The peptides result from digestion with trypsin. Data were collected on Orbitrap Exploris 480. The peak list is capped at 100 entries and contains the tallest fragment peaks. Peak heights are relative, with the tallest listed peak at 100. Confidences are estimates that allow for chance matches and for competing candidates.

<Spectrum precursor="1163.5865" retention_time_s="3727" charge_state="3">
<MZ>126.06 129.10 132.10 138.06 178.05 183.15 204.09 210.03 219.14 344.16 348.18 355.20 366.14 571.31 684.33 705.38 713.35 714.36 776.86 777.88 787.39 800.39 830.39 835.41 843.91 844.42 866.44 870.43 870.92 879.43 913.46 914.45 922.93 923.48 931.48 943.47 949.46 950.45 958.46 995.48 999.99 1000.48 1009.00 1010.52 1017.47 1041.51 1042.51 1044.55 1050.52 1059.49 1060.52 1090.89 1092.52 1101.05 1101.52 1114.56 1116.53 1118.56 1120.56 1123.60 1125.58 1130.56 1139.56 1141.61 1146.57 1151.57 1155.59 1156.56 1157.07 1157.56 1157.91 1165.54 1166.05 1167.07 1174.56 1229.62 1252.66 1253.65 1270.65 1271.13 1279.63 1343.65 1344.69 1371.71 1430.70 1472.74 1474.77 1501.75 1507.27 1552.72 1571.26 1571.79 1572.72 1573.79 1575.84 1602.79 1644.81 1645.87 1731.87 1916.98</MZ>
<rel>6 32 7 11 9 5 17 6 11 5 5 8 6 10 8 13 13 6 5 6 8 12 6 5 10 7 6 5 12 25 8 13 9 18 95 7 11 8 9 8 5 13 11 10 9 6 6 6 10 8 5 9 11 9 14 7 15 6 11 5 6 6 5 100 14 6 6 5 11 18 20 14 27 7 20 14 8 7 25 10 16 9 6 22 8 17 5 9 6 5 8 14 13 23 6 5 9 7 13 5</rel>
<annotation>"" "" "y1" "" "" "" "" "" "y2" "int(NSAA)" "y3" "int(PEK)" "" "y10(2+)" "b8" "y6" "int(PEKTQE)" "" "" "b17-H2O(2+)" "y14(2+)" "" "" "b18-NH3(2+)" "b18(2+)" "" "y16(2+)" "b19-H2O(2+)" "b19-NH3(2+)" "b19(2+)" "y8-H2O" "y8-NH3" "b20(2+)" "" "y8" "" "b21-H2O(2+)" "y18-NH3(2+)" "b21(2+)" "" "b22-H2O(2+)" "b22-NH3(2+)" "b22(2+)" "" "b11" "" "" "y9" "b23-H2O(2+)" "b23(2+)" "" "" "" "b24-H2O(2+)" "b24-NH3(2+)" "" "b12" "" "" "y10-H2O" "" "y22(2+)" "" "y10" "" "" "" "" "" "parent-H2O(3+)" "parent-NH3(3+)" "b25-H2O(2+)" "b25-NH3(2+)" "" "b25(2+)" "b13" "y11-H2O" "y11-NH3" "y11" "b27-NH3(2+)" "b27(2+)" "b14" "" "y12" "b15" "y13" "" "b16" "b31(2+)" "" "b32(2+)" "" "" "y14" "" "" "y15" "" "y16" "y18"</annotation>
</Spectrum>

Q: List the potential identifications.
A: GTKPAGGDFGEVLNSAANASATTTEPLPEKTQESL (confidence 99%)

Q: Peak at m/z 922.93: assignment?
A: The identity of the m/z 922.93 peak is b20(2+): the first 20 residues (GTKPAGGDFGEVLNSAANAS), charge 2+.